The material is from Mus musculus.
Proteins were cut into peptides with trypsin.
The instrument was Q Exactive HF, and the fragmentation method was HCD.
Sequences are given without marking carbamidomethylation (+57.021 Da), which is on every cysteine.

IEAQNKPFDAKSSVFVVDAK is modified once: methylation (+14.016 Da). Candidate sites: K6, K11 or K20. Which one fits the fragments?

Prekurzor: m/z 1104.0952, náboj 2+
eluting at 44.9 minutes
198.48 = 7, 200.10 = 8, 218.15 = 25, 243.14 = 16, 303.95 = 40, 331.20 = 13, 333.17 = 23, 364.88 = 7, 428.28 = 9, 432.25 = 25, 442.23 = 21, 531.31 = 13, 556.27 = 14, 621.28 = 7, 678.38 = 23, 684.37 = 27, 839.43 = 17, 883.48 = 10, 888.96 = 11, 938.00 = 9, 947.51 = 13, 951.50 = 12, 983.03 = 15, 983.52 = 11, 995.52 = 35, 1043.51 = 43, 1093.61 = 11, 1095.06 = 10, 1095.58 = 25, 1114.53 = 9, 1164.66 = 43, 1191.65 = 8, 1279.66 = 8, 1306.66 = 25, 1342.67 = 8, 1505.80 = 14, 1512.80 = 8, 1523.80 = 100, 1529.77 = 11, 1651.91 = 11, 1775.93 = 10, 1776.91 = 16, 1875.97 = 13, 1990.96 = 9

It is on K11, making the peptide IEAQNKPFDAK(+14.02)SSVFVVDAK. With the modification on K11 there is a fit to b9 at 1043.51, y11 at 1164.66 and y14 at 1523.80; with it on K6 there is not. K11 fits y2 at 218.15, y4 at 432.25 and b18++ at 995.52; the alternative, K20, fails to.

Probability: 0.90
Fragment matches:
200.10: internal-AQ
218.15: y2
243.14: b2
333.17: y3
432.25: y4
442.23: b4
531.31: y5
556.27: b5
678.38: y6
684.37: b6
883.48: y16++
938.00: b17++
947.51: y17++
951.50: y9
983.03: y18++
995.52: b18++
1043.51: b9
1093.61: y10
1095.58: precursor-NH3++
1114.53: b10
1164.66: y11
1505.80: y14-H2O
1523.80: y14
1529.77: b14
1651.91: y15
1775.93: b16
1875.97: y17-H2O